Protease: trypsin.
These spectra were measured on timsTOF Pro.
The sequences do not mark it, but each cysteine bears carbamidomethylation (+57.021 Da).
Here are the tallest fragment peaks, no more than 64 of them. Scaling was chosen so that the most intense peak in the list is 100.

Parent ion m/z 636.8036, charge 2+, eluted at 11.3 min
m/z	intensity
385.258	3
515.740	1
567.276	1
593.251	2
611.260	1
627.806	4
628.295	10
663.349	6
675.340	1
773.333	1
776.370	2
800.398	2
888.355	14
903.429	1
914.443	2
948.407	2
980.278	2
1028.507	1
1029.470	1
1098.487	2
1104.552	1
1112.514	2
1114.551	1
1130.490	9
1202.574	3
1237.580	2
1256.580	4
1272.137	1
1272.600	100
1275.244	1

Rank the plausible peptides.
AATDNHYDPLR 0.99

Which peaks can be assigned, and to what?
- 385.258: y3
- 627.806: parent-H2O++
- 628.295: parent-NH3++
- 663.349: y5
- 773.333: b7
- 800.398: y6
- 888.355: b8
- 914.443: y7
- 1029.470: y8
- 1098.487: b10
- 1112.514: y9-H2O
- 1272.600: parent

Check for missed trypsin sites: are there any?
No missed sites.

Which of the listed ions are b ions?
b7, b8 and b10.

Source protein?
Uncharacterized protein (AM588_10004857, A0A0W8D4S5), residues 149 to 159 (shared; other genes: 2).